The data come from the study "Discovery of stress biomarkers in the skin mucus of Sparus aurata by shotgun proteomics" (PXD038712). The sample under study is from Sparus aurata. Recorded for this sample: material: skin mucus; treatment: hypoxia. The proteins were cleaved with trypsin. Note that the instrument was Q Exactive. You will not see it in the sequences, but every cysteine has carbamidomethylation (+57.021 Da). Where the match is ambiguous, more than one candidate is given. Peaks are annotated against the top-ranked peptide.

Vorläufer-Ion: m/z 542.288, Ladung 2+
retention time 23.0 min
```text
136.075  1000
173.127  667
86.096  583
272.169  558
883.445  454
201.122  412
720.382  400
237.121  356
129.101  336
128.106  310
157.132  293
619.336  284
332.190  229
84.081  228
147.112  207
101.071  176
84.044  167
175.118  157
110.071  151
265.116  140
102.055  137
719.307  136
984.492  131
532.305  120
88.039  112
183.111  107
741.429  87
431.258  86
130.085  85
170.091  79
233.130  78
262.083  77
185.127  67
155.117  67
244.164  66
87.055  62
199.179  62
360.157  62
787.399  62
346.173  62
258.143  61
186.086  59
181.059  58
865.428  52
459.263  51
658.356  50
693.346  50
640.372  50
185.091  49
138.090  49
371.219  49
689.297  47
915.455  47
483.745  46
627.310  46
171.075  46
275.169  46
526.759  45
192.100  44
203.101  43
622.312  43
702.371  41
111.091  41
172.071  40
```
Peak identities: 147.112 is y1 +K, 275.169 is y2 +Q, 332.190 is y3 +G, 431.258 is y4 +V, 532.305 is y5 +T, 619.336 is y6 +S, 720.382 is y7 +T, 883.445 is y8 +Y, 984.492 is y9 +T, 201.122 is b2 +VT, 129.101 is y1-H2O, 130.085 is y1-NH3, 258.143 is y2-NH3, 702.371 is y7-H2O, 865.428 is y8-H2O, 483.745 is y9-H2O(2+), 183.111 is b2-H2O, 346.173 is b3-H2O, 173.127 is a2, 186.086 is int(GQ), 237.121 is int(TY-CO), 265.116 is int(TY), 84.044 is imm Q-NH3, 84.081 is imm K-NH3, 101.071 is imm Q, 136.075 is imm Y
Peptide call: VTYTSTVGQK [0.99]
Modified residues: none
Cleavages seen: 9 of 9